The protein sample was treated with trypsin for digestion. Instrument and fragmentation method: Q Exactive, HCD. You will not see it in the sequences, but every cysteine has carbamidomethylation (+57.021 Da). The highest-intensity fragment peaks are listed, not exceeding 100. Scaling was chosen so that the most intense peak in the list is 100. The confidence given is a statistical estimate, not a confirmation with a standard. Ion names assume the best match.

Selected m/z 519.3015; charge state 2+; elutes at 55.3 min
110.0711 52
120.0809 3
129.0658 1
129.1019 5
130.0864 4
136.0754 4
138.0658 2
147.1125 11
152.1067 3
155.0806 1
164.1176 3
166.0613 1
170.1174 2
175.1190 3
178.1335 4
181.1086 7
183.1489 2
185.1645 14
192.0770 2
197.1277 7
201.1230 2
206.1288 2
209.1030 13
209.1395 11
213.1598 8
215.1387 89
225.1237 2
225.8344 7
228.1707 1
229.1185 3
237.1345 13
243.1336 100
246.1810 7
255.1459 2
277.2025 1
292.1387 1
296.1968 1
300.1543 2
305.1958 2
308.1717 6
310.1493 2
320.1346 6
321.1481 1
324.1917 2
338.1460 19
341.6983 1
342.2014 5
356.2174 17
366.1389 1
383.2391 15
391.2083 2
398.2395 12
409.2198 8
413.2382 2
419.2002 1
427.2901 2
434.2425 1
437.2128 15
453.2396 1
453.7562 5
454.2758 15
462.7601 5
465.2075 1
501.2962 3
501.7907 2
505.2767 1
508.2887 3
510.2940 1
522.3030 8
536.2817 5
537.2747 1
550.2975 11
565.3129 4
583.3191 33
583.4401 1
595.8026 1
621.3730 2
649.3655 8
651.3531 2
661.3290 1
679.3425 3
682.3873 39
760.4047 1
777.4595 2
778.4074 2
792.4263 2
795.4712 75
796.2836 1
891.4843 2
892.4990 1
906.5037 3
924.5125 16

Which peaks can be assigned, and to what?
ion	m/z
y1	147.11
y2	246.18
y3	383.24
y4	454.28
y5	583.32
y6	682.39
y6 2+	341.70
y7	795.47
y7 2+	398.24
y8	924.51
y8 2+	462.76
b2	243.13
b3	356.22
b7	792.43
b8	891.48
y1-H2O	129.10
y1-NH3	130.09
y2-H2O	228.17
y5-H2O	565.31
y7-H2O	777.46
y8-H2O	906.50
y8-H2O 2+	453.76
b2-H2O	225.12
a2	215.14
prec-H2O 2+	510.29
int. AH-CO	181.11
int. LV-CO	185.16
int. VE-CO	201.12
int. AH	209.10
int. HV-CO	209.14
int. LV	213.16
int. VE	229.12
int. HV	237.13
int. VEA	300.15
int. AHV	308.17
int. EAH-H2O	320.13
int. ELV-H2O	324.19
int. EAH	338.15
int. ELV	342.20
int. LVEA	413.24
int. VEAH	437.21
imm. H	110.07

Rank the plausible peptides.
LELVEAHVK [confident, 99%]

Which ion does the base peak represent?
The peak at m/z 243.1336 is assigned to b2, which represents the first 2 residues (LE), charge 1+.

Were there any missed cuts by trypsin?
No missed sites.

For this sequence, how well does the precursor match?
Expected m/z 519.3031; deviation -3.1 ppm.